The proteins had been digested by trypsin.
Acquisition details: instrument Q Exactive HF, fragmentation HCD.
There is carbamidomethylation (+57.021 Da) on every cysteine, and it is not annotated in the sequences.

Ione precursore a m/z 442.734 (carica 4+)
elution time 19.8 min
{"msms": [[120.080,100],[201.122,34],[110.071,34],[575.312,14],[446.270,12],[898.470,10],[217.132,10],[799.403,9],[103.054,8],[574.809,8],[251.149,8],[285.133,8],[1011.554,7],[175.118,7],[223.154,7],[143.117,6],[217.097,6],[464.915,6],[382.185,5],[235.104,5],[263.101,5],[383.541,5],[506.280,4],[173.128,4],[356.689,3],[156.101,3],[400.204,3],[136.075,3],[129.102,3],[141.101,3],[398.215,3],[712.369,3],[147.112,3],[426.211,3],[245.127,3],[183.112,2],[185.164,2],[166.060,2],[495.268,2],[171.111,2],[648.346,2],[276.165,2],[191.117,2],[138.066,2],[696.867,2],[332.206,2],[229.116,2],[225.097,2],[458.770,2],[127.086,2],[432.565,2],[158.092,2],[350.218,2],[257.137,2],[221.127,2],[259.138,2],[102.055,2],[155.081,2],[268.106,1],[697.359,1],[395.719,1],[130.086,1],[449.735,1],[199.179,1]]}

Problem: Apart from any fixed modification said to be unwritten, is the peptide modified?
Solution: Modifications to report: none.

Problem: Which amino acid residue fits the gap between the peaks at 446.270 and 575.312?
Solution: gap=129.042; residue=glutamate (E); residue mass=129.043

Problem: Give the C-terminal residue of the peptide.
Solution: Arginine [R].

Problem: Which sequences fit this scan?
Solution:
  FDIPFHLVSHEGLTR (confident)

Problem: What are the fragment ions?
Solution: E immonium (102.055), H immonium (110.071), F immonium (120.080), internal-GL-CO (143.117), y1-NH3 (158.092), internal-GL (171.111), y1 (175.118), internal-DI-CO (201.122), internal-PF-CO (217.132), internal-HL-CO (223.154), internal-SH (225.097), internal-DI (229.116), a2 (235.104), internal-PF (245.127), internal-HL (251.149), internal-FH-CO (257.137), y2-NH3 (259.138), b2 (263.101), y2 (276.165), internal-FH (285.133), internal-HLV (350.218), y6 2+ (356.689), internal-PFH (382.185), y10 3+ (383.541), internal-FHL (398.215), y7 2+ (400.204), y11 3+ (432.565), y4 (446.270), y8 2+ (449.735), y12 3+ (464.915), internal-IPFH (495.268), y9 2+ (506.280), y10 2+ (574.809), y5 (575.312), y11 2+ (648.346), y12 2+ (696.867), y6 (712.369), y7 (799.403), y8 (898.470), y9 (1011.554)

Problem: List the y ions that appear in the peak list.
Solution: y1, y2, y4, y5, y6, y7, y8, y9, y10, y11 and y12.

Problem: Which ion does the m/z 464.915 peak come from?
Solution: m/z: 464.915 | Ion: y12 3+ | Description: the last 12 residues (PFHLVSHEGLTR), charge 3+

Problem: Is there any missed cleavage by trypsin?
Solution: No.